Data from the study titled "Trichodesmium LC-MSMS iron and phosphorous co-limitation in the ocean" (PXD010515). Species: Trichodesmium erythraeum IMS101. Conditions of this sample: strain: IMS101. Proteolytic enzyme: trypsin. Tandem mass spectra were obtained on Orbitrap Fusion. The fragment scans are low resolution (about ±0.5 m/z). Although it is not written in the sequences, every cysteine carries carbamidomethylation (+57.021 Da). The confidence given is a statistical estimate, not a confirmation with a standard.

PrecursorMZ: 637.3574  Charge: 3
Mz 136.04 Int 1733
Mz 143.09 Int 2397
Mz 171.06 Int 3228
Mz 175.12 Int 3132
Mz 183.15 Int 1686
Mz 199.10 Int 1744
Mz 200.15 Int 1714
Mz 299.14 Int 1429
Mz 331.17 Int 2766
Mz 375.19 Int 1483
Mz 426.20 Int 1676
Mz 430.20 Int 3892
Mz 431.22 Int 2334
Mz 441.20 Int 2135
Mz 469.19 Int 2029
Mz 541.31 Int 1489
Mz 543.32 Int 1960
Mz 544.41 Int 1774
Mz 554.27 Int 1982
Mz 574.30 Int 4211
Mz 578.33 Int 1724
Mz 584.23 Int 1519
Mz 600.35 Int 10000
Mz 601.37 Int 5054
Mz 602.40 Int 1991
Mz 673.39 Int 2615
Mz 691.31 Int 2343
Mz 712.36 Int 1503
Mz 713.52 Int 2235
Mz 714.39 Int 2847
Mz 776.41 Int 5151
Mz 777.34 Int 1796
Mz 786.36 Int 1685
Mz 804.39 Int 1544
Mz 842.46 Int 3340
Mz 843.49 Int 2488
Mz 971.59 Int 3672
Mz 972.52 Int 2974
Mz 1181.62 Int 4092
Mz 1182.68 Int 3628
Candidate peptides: {"GIVSGDVTPIEEIGLVGVR": "firm"}
Modifications: none
Mass error: -0.9 ppm
Intensity explained: 50%
Backbone bonds with an ion: 11 of 18
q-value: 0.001
Species: Trichodesmium erythraeum
Precursor neutral mass: 1909.050 Da
Residues whose order the peaks leave open: G1-I2, V3-D6, V7-T8, P9-I10, G17-V18
Peak assignments:
y6: 600.35
y6 isotope: 601.37
y11: 1181.62
y4: 430.20
y9: 971.59
y11 isotope: 1182.68
y8: 842.46
b2: 171.06
y1: 175.12
y3: 331.17
a2: 143.09
y13++: 691.31
y7: 713.52
y5: 543.32
b8-NH3: 712.36